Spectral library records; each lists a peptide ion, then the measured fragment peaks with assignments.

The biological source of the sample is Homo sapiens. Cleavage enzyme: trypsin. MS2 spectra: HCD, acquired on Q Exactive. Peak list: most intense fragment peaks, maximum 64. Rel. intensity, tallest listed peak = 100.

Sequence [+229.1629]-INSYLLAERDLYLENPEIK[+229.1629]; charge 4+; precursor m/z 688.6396
* 120.081	6
* 136.076	29 immonium Y
* 173.150	4
* 195.077	7
* 199.108	24 int. PE-CO
* 212.103	4 int. NP
* 215.139	4 int. LE-CO
* 226.083	4
* 227.103	31 int. PE
* 230.171	58 tag ion
* 243.134	4 int. LE
* 248.181	10
* 249.160	5
* 270.145	9
* 307.093	6
* 315.260	14 a1
* 324.119	4
* 343.255	17 b1
* 349.226	10 y4-H2O²⁺
* 358.232	30 y4²⁺
* 375.273	4
* 376.276	100 y1
* 398.226	12
* 433.298	4
* 457.298	10 b2
* 488.358	4
* 489.361	99 y2
* 516.336	5 a3
* 544.330	17 b3
* 570.350	5
* 600.393	34 y3-H2O
* 618.403	42 y3
* 645.376	4 b9²⁺
* 654.383	5
* 666.897	6
* 679.384	4
* 679.437	5
* 702.889	50 b10²⁺
* 707.393	21 b4
* 715.457	53 y4
* 717.411	8
* 745.435	7
* 758.937	5
* 759.432	32 b11²⁺
* 820.478	26 b5
* 826.966	28
* 829.501	4 y5
* 833.456	4
* 840.467	5
* 840.963	50 b12²⁺
* 883.506	14
* 897.506	20 b13²⁺
* 927.555	4
* 933.563	11 b6
* 948.030	12
* 962.026	30 b14²⁺
* 970.531	5
* 996.541	4
* 998.591	4
* 1004.601	6 b7
* 1011.037	6
* 1019.048	23 b15²⁺
* 1133.643	6 b8
* 1387.744	5 b10-NH3
Conf.: secure